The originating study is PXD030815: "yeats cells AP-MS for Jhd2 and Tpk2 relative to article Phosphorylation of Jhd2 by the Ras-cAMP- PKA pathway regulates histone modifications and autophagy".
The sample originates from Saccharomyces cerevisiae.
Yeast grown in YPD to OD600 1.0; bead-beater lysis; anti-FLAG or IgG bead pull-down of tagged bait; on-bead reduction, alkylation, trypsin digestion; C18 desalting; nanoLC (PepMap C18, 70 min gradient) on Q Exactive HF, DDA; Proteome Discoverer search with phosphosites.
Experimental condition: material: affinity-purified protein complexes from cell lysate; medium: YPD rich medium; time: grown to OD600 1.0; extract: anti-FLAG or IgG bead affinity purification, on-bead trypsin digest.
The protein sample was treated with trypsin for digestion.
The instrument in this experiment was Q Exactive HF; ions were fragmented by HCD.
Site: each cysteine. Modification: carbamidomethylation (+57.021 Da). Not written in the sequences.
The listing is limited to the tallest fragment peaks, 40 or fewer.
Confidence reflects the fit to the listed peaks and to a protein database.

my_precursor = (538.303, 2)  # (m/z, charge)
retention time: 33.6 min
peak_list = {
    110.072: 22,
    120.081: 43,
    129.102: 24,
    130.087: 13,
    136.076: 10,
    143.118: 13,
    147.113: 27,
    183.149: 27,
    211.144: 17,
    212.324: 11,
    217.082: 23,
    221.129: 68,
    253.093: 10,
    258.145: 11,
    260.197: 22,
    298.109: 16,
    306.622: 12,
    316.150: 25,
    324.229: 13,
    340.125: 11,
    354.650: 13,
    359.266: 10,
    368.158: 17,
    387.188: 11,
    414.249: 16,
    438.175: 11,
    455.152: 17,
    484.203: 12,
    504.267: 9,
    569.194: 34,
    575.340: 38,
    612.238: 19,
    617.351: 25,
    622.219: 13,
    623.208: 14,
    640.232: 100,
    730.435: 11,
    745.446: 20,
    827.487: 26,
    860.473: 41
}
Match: TFPILVEEK
P(correct): 0.99
PTMs: none
Formula: C51H82N10O15
Explained intensity: 34%
Cleavages seen: 5 of 8
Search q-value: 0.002
Organism: Saccharomyces cerevisiae
Measured neutral mass: 1074.591 Da
Peptide ends: one end was not made by the enzyme
Residues the ladder does not order: T1-F2, V6-E8
Annotated peaks: 120.081 imm. F, 129.102 y1-18, 130.087 y1-17, 147.113 y1, 221.129 a2, 258.145 y2-18, 324.229 internal-PIL, 387.188 y3-18, 414.249 y7^2, 504.267 y4, 617.351 y5, 730.435 y6, 827.487 y7